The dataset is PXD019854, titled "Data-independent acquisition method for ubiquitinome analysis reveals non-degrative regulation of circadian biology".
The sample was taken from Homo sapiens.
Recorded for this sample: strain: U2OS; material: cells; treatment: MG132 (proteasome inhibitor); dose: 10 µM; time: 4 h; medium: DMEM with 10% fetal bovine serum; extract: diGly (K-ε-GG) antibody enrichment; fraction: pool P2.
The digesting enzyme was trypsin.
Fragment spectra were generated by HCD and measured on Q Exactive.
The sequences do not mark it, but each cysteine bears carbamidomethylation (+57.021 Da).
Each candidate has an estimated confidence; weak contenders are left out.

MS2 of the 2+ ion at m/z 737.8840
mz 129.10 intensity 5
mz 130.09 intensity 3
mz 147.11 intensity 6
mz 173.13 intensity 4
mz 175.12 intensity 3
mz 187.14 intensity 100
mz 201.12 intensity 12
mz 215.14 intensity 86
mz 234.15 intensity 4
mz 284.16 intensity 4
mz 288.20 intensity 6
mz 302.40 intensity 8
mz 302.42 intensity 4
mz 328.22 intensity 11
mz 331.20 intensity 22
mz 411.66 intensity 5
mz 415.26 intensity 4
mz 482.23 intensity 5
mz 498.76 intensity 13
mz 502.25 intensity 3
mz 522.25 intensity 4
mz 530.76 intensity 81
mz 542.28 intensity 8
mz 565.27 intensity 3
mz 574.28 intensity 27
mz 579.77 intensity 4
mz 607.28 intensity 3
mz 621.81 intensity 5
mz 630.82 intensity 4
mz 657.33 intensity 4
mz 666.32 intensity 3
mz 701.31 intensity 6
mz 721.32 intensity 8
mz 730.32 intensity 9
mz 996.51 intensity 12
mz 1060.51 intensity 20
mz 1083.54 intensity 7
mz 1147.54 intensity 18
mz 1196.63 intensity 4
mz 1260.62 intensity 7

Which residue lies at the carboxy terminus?
K = lysine.

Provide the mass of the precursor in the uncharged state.
That works out to 1473.753 Da: (m/z − 1.00728) × 2.

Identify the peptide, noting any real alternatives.
TILSPK[GG]NM[Oxidation]EPSK 0.99

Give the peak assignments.
187.14  a2
215.14  b2
530.76  y8^2
574.28  y9^2
331.20  y3
1060.51  y8
1147.54  y9
498.76  y8-64^2
996.51  y8-64
201.12  internal LS
328.22  b3
730.32  internal PK[GG]NM[Oxidation]E
542.28  y9-64^2
721.32  y6
1083.54  y9-64
1260.62  y10
147.11  y1
129.10  y1-18
482.23  y7^2
621.81  y10-18^2
1196.63  y10-64
173.13  internal LS-28
630.82  y10^2
234.15  y2
657.33  y6-64
415.26  b4
522.25  y8-17^2
130.09  y1-17
607.28  y5
565.27  y9-18^2

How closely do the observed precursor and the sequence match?
Referenced to the computed m/z of 737.8821, the error is +2.5 ppm.

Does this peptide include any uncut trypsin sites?
No.

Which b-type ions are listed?
b2, b3 and b4.